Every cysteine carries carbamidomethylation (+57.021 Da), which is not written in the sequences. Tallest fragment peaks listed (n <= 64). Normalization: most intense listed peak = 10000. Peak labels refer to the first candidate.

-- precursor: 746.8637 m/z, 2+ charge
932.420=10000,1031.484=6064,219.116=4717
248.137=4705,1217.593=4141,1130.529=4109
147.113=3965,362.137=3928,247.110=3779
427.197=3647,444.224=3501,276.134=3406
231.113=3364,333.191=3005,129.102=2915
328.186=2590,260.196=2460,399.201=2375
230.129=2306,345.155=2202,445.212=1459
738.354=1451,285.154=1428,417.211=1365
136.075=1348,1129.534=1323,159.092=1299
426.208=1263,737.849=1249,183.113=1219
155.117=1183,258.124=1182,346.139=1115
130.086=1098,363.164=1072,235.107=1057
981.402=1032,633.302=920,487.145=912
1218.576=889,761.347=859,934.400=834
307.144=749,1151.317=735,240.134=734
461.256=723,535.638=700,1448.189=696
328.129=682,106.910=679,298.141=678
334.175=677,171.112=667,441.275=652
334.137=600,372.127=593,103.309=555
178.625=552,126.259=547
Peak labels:
129.102: y1-H2O
130.086: y1-NH3
147.113: y1
159.092: Imm-W
235.107: internal FS
248.137: a2
258.124: b2-H2O
276.134: b2
333.191: y2
334.175: internal FSV
345.155: b3-H2O
346.139: b3-NH3
363.164: b3
399.201: internal VGNQ
444.224: b4-H2O
445.212: b4-NH3
461.256: y3
633.302: y5
737.849: parent-H2O²⁺
738.354: parent-NH3²⁺
761.347: y6
932.420: y8
1031.484: y9
1217.593: y11
Peptide: QFSVVGNQGDQWK
ID confidence: 0.99
Mods: none; Molecular formula: C66H97N19O21; Bond coverage: 9 of 12; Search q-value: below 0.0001; Source protein: MAM domain-containing protein (TRIADDRAFT_59475, B3S5U1)

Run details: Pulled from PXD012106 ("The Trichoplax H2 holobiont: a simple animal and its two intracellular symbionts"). Biological source: Trichoplax sp. H2. Conditions of this sample: material: whole animals. Protein cleavage by trypsin. MS2 spectra: HCD, acquired on Q Exactive.